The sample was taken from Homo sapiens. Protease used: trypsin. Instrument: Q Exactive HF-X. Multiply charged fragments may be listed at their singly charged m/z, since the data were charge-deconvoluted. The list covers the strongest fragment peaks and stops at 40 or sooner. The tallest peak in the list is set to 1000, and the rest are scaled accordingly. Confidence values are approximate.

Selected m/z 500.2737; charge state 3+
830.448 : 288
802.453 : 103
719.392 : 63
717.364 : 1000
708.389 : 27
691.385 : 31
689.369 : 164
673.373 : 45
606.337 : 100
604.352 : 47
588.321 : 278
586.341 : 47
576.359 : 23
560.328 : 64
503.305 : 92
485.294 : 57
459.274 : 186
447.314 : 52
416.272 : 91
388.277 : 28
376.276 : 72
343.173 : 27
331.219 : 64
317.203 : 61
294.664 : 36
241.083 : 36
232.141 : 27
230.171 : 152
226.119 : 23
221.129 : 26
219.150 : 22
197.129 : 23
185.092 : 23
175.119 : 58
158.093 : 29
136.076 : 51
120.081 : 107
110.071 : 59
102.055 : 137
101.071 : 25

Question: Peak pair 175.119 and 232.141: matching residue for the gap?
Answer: It works out to 57.022, which fits glycine (G) (residue mass 57.021).

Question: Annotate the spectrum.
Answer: immonium Q 101.071 | immonium F 120.081 | y(1)-NH3 158.093 | y(1) 175.119 | tag ion 230.171 | y(2) 232.141 | b(1) 317.203 | y(3)-NH3 343.173 | a(2) 388.277 | b(2) 416.272 | b(3)-H2O 485.294 | b(3) 503.305 | a(4) 576.359 | b(4)-H2O 586.341 | b(4) 604.352 | y(5) 606.337 | b(5)-H2O 673.373 | y(6)-H2O 689.369 | b(5) 691.385

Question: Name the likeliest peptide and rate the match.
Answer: (tmt)-SVSTSTTFVQGR [secure, 99%]

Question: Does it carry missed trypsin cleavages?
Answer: Count: 0.

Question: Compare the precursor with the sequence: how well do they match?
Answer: m/z calculated: 500.2736. Resulting error: +0.2 ppm.

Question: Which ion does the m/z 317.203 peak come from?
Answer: m/z 317.203 is labelled b(1), which refers to the first residue (S), charge 1+.

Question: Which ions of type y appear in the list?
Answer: y1, y2 and y5.